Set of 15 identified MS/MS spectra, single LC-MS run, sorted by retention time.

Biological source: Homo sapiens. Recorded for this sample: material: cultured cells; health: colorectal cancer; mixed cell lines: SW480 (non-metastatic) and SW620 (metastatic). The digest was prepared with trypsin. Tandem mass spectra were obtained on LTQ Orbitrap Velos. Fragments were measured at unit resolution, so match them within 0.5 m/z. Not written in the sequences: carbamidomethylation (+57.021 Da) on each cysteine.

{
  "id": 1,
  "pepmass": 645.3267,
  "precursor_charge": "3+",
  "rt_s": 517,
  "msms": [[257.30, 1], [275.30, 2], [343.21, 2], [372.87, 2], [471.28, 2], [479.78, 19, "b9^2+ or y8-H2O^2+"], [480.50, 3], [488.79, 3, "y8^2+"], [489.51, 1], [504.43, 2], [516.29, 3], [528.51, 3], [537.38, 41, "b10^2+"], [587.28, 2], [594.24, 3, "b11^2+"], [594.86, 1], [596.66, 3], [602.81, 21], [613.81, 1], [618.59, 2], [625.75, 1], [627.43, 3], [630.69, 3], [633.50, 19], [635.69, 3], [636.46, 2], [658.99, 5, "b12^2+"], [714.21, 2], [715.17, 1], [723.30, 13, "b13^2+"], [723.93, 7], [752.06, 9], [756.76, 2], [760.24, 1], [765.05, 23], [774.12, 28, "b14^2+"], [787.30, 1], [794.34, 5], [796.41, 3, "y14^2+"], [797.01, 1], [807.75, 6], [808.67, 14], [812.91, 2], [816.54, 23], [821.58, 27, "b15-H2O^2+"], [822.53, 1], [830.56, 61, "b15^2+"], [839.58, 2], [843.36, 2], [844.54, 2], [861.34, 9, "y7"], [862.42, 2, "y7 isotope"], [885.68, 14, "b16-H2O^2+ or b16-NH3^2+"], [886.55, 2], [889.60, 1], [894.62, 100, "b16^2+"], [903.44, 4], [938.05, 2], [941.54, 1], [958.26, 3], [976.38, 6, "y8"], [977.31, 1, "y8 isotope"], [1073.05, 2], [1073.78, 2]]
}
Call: RGETSGRVDDNEETIKK
Match confidence: firm, 99%
Observed mass: 1932.958 Da

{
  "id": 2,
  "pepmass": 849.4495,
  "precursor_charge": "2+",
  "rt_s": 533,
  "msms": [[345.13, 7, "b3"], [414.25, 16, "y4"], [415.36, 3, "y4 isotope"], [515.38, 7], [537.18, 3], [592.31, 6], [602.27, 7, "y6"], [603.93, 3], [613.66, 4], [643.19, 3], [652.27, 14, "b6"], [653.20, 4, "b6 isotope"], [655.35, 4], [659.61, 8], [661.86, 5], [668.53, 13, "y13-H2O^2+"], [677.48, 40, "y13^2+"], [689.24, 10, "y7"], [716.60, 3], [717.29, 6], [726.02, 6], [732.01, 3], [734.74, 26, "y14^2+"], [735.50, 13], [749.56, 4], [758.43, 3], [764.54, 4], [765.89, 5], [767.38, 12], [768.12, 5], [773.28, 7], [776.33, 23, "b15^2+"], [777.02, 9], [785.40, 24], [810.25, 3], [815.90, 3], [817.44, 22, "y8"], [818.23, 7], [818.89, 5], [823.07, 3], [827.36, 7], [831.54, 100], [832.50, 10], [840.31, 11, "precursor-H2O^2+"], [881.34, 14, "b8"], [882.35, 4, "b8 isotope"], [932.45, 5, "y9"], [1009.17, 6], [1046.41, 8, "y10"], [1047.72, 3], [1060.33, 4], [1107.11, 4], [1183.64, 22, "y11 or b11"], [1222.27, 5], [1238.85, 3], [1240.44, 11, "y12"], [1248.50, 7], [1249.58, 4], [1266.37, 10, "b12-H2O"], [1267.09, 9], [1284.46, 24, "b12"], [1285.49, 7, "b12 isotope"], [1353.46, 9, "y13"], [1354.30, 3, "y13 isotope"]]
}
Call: TKDLGHNDKSSTPGLK
Match confidence: firm, 99%
Observed mass: 1696.884 Da

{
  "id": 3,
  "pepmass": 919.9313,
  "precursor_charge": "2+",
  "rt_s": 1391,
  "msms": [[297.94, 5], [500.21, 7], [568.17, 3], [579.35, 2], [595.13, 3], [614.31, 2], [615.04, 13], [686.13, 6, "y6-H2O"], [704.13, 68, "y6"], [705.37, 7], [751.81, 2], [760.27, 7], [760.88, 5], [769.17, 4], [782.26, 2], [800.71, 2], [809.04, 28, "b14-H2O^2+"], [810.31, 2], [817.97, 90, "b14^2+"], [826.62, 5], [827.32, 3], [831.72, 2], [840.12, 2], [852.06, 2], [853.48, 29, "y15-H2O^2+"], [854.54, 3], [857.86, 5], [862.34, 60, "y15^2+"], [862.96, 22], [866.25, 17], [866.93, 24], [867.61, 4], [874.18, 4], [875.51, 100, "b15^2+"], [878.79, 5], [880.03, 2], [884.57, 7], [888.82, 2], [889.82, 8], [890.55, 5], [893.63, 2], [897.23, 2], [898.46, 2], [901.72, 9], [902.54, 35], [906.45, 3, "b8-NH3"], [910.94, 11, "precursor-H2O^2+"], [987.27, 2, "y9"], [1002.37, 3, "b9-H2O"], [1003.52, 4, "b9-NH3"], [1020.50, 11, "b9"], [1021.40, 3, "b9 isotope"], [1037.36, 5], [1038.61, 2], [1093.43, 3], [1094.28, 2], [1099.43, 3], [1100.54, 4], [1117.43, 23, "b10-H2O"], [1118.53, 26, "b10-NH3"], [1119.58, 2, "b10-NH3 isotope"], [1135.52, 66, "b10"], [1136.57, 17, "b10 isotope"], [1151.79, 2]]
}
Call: DRRPLLTAPDHCSDDA
Match confidence: firm, 99%
Observed mass: 1837.848 Da

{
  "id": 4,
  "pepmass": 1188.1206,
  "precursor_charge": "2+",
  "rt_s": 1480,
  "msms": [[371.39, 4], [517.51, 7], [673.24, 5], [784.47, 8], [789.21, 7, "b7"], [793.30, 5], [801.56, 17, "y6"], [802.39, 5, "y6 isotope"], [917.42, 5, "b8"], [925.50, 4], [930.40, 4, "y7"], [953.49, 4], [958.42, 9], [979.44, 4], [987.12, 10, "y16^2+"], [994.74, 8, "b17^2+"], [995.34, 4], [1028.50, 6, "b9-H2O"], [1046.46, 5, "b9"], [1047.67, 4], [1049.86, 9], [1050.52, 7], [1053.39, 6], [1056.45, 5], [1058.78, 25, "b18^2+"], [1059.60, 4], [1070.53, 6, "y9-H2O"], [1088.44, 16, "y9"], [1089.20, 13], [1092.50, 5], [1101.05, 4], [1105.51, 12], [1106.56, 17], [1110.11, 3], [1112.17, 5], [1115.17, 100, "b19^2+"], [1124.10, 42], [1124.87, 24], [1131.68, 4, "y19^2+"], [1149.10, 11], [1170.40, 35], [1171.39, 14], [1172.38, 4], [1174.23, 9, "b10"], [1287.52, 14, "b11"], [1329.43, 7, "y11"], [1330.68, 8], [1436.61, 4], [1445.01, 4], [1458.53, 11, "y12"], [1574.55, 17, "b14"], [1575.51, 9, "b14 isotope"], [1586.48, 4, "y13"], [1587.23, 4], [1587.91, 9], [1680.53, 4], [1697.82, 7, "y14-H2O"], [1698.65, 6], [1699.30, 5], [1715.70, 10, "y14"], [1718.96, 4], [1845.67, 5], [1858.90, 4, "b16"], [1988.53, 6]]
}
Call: ISAMKEEKEQLSAERQEQIK
Match confidence: firm, 99%
Observed mass: 2374.227 Da

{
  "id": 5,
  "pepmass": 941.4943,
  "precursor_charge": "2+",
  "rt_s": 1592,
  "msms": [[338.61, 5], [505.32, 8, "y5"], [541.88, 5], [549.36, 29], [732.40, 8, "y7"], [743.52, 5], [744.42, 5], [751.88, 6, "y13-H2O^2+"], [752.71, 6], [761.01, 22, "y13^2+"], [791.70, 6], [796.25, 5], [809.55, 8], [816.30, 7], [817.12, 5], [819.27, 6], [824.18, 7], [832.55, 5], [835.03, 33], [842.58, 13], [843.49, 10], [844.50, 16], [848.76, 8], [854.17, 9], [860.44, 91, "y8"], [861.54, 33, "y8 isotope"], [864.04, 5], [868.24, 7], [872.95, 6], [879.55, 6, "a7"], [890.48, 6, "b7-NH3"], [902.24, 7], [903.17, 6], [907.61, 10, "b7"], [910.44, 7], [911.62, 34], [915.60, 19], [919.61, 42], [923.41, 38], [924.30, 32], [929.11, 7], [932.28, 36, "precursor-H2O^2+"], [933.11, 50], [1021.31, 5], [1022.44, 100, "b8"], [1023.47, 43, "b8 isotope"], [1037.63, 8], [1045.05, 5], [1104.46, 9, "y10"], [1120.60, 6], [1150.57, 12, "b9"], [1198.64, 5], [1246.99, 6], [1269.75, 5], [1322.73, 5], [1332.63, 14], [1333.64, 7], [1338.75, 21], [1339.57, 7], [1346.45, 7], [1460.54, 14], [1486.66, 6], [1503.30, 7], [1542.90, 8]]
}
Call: [Gln->pyro-Glu]-QHIPYREDKNLTGTAR
Match confidence: good, 90%
Observed mass: 1880.974 Da

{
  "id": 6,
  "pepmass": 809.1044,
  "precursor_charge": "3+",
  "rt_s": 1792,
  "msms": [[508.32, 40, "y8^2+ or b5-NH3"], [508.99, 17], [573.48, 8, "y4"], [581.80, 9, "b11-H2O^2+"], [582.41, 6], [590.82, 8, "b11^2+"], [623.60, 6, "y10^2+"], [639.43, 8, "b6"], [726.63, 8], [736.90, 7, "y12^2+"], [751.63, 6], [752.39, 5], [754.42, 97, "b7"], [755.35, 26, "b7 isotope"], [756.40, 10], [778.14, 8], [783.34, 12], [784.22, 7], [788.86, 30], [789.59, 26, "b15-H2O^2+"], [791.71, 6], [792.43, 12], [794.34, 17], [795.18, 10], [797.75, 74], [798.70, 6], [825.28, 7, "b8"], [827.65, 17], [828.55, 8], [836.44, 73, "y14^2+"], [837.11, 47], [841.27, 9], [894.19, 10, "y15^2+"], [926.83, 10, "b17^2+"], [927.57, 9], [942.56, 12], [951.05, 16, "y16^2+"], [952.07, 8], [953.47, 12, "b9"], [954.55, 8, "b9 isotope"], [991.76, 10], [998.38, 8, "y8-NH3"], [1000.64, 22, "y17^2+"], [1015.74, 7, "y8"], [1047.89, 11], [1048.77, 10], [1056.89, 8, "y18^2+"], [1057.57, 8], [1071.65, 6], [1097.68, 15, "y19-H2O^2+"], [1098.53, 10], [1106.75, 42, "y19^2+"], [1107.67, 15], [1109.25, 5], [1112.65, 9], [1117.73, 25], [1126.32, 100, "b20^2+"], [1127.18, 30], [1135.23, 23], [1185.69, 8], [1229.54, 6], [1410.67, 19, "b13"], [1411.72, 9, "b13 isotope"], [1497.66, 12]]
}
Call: GRVLVNDAQKVTEGQQERLER
Match confidence: firm, 99%
Observed mass: 2424.291 Da

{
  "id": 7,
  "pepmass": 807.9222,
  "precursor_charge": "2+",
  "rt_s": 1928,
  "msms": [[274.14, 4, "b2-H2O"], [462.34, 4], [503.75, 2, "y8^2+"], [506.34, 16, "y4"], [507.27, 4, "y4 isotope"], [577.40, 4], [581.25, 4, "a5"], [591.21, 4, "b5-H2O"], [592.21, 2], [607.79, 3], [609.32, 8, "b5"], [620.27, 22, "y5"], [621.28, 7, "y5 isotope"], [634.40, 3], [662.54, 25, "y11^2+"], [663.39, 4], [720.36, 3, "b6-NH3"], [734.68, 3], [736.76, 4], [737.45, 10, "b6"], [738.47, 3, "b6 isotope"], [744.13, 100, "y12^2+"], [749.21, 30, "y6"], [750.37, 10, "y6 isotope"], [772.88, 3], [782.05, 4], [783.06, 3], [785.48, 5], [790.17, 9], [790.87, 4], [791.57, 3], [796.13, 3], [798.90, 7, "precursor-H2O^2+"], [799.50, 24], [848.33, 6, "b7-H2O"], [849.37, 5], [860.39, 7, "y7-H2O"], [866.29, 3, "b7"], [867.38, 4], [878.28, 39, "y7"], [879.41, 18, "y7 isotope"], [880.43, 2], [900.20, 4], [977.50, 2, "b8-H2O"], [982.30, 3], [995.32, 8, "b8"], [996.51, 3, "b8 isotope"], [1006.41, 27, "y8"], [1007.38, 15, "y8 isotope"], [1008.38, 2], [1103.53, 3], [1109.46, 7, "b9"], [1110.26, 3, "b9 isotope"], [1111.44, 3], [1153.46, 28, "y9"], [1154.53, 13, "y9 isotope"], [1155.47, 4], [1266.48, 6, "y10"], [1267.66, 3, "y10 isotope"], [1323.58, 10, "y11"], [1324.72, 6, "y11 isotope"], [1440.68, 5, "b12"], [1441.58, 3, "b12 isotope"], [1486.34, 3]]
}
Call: KYGLFKEENPYAR
Match confidence: firm, 99%
Observed mass: 1613.830 Da

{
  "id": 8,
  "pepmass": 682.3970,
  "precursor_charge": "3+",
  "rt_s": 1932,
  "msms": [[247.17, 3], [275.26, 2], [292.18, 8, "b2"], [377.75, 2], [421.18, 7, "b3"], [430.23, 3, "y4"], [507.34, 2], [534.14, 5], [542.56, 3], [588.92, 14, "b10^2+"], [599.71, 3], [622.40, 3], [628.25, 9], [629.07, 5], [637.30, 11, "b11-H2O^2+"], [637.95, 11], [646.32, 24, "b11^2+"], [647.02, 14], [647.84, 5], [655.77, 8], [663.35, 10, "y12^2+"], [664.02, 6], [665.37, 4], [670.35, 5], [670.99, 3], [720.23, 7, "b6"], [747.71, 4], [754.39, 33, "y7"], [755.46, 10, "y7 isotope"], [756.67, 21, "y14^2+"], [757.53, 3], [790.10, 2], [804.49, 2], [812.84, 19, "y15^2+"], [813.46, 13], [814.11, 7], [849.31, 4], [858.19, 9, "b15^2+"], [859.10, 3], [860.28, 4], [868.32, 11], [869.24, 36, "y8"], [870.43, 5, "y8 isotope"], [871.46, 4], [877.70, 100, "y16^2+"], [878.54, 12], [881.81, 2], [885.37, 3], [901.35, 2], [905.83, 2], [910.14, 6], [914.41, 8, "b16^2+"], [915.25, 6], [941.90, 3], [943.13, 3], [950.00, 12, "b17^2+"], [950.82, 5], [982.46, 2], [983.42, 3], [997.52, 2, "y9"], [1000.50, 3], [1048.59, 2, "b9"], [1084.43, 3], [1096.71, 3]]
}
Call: YKELGEKLSKDPNIVIAK
Match confidence: firm, 99%
Observed mass: 2044.169 Da

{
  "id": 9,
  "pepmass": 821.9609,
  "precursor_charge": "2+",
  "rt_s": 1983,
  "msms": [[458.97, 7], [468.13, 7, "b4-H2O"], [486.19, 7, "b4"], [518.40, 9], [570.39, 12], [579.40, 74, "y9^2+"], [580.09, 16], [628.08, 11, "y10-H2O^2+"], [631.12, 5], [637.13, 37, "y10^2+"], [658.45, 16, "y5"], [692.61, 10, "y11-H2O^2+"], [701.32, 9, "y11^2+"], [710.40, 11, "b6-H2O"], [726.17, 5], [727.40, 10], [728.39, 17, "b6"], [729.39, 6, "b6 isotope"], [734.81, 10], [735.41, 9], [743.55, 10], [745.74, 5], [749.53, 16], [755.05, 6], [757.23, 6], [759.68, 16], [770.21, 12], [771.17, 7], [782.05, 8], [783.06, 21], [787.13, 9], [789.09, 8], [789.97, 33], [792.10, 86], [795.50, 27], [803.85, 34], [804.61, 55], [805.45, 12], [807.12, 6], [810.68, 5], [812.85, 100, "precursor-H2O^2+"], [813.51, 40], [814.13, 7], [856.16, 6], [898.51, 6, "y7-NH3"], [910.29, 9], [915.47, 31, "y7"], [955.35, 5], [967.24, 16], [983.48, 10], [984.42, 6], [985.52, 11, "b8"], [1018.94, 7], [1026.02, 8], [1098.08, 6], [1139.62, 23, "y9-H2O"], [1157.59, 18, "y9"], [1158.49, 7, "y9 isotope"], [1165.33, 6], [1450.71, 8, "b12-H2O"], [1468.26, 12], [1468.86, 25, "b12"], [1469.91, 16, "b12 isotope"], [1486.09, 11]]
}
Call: KIEDLEKEVVRER
Match confidence: firm, 99%
Observed mass: 1641.907 Da

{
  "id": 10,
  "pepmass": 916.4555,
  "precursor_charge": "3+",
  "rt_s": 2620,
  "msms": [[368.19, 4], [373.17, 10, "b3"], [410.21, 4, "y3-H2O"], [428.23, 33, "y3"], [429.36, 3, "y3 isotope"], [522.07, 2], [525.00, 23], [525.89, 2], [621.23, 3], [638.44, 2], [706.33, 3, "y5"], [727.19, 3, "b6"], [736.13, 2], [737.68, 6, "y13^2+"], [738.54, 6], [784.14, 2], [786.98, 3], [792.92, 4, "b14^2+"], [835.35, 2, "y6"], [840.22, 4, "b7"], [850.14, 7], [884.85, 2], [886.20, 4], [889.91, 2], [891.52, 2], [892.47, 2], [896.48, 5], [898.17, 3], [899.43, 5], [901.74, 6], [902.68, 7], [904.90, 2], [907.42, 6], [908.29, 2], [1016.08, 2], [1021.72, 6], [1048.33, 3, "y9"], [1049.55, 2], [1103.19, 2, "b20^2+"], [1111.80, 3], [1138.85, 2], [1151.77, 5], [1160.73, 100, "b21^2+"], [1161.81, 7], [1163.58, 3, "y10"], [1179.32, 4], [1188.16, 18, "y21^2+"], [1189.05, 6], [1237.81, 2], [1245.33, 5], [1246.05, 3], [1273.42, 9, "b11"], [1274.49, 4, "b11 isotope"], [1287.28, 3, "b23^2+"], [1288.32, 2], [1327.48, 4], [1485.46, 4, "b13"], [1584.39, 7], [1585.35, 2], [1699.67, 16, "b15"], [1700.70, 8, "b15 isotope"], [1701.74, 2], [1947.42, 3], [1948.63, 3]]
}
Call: TRDPEKLASCDIVVDVGGEYDPRR
Match confidence: firm, 99%
Observed mass: 2746.345 Da

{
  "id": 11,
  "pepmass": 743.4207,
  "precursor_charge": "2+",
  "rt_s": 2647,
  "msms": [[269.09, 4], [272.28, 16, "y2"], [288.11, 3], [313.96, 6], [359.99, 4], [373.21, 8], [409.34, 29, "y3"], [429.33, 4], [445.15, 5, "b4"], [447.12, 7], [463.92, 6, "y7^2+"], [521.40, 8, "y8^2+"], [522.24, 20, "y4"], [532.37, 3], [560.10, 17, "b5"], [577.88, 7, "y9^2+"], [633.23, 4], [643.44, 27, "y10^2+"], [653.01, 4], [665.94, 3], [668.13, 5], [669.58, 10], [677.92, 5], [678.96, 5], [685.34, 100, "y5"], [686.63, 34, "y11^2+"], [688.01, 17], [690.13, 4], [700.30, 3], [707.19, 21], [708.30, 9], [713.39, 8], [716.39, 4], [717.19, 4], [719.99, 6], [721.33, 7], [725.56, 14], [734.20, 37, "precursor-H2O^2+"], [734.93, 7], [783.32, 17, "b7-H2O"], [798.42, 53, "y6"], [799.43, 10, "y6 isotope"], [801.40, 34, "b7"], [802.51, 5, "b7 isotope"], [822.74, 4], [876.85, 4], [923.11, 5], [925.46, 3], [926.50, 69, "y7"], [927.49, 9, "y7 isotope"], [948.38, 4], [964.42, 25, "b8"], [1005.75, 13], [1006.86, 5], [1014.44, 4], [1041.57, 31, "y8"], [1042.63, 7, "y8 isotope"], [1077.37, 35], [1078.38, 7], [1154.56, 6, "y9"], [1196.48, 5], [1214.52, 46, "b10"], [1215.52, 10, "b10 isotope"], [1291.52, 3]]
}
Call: ISMLDKIYIHPR
Match confidence: firm, 99%
Observed mass: 1484.827 Da

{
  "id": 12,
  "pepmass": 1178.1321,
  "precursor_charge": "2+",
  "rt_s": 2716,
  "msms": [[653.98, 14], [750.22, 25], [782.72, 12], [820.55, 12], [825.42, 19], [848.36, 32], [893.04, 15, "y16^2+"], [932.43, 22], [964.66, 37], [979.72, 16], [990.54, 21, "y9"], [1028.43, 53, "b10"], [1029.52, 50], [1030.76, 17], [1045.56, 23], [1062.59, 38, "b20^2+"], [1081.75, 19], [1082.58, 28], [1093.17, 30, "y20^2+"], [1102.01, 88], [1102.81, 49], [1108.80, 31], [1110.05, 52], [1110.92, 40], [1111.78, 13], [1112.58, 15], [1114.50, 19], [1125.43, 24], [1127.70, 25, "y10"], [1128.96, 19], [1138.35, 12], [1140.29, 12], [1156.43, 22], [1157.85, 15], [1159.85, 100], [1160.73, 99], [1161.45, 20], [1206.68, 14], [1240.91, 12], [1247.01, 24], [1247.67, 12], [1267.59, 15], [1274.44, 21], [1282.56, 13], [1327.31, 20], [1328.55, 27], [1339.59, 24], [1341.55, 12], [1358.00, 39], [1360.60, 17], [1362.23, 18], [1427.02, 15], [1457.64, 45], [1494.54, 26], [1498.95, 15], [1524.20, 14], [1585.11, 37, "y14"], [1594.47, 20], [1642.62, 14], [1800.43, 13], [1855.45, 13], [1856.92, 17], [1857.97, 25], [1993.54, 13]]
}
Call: LGELTGTVKESLHEVSKSDLGR
Match confidence: good, 90%
Observed mass: 2354.250 Da

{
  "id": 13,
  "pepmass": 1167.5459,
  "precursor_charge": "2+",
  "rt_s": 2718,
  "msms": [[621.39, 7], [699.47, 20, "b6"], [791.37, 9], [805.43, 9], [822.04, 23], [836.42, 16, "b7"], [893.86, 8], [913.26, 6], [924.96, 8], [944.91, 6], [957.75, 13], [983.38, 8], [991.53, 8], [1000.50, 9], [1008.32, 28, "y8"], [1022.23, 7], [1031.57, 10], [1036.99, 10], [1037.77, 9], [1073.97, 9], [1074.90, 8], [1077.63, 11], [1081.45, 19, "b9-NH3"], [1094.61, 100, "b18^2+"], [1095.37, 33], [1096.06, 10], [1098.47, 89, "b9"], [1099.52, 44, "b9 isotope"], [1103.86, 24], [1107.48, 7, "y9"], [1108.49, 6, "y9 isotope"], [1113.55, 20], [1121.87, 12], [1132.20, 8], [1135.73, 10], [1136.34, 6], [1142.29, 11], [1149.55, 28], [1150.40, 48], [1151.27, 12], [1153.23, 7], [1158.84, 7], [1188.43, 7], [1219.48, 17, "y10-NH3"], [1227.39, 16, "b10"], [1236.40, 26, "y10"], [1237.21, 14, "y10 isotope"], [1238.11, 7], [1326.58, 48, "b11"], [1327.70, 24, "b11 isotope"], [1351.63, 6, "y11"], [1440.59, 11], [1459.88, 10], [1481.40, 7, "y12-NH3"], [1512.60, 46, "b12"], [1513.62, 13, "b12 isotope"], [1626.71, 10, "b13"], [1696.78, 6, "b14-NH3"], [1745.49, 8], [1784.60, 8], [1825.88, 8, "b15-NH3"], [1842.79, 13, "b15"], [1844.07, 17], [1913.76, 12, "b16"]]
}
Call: RVLMAQHFDEVWNSEACNK
Match confidence: firm, 99%
Observed mass: 2333.077 Da

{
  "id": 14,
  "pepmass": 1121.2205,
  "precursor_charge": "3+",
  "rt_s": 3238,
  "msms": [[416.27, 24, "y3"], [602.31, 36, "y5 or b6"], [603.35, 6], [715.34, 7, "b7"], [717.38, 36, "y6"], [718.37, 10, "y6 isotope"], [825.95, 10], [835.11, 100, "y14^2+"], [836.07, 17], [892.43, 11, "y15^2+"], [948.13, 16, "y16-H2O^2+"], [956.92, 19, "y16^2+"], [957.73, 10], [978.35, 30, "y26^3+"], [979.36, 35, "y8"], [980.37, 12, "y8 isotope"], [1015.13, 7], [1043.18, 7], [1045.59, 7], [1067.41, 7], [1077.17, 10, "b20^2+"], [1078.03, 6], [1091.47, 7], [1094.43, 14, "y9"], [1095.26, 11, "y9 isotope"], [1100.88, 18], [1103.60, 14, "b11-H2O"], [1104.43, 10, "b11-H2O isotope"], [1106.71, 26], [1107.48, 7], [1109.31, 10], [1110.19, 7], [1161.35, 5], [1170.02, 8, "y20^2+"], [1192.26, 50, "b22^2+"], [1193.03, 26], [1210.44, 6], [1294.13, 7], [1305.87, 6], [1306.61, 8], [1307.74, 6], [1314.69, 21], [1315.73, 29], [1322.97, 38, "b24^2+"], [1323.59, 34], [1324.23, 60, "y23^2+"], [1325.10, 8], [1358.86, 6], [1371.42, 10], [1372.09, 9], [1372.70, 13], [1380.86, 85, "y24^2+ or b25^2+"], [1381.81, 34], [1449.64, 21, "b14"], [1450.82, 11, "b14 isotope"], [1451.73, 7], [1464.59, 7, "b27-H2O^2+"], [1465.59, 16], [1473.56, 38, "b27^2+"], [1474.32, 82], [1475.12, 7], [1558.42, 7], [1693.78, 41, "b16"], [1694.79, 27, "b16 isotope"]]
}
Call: TKAEATIPLVPGRDEDFVGRDDFDDADQLR
Match confidence: good, 90%
Observed mass: 3360.640 Da

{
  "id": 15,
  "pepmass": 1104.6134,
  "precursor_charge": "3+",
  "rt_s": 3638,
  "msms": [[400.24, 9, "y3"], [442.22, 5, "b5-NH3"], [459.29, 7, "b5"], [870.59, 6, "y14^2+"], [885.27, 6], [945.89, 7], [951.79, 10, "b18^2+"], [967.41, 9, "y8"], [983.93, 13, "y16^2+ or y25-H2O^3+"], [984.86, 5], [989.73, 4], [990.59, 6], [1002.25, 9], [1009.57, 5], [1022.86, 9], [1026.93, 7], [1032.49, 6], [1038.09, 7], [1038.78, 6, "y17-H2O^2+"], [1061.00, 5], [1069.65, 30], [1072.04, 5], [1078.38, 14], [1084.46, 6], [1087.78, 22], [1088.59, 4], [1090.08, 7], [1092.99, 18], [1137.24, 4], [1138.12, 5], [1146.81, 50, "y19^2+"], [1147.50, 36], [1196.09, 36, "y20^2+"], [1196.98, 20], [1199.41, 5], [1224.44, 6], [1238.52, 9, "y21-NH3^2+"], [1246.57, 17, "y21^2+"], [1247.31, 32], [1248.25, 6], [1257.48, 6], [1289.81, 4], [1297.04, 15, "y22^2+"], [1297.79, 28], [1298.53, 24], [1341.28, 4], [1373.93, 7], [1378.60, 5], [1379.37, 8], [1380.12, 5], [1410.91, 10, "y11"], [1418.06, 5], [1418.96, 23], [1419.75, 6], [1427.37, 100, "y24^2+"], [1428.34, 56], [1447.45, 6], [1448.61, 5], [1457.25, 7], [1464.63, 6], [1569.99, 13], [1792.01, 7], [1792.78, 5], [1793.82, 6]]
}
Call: LSGSNPYTTVTPQIINSKWEKVQQLVPKR
Match confidence: good, 90%
Observed mass: 3310.818 Da